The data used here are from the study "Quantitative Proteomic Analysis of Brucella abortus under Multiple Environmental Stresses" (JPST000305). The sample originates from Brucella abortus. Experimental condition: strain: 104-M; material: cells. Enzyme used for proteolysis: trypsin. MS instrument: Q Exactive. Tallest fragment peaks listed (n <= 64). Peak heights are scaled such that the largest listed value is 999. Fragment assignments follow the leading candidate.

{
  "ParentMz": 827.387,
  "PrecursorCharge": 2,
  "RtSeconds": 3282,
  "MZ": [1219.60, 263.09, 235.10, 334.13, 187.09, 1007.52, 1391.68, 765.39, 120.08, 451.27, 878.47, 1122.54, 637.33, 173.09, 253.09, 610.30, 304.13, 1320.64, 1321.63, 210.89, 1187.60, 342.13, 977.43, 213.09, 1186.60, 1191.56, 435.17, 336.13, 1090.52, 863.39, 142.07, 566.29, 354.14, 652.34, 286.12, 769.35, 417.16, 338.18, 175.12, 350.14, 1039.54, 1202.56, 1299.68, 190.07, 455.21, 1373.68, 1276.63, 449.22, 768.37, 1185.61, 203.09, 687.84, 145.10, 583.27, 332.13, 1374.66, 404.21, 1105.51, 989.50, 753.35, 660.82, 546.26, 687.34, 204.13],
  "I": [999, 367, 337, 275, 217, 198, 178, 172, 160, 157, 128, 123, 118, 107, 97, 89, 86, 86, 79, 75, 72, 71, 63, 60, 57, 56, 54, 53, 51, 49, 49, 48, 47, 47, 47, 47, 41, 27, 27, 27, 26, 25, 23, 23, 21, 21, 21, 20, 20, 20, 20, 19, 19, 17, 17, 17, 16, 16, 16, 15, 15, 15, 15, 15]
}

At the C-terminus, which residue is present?
R, that is, arginine.

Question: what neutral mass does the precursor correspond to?
That works out to 1652.759 Da: (m/z − 1.00728) × 2.

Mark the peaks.
y1 175.12
y2 338.18
y3 451.27
y4 566.29
y5 637.33
y6 765.39
y7 878.47
y8 1007.52
y9 1122.54
y10 1219.60
y10 2+ 610.30
y11 1320.64
y11 2+ 660.82
y12 1391.68
b2 263.09
b3 334.13
b4 435.17
y8-H2O 989.50
y9-NH3 1105.51
y10-NH3 1202.56
y12-H2O 1373.68
y12-NH3 1374.66
y12-H2O 2+ 687.34
y13-NH3 2+ 753.35
b4-H2O 417.16
a2 235.10
AT-CO internal 145.10
AT internal 173.09
MA internal 203.09
PD internal 213.09
MAT-H2O internal 286.12
MAT internal 304.13
PDE internal 342.13
PDEL internal 455.21
y12-H2O 2+ 13C 687.84

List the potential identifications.
MMATPDELQADIYR
Confidence: secure

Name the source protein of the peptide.
Ketol-acid reductoisomerase (NADP(+)) (ilvC, Q57CC7), residues 78 to 91.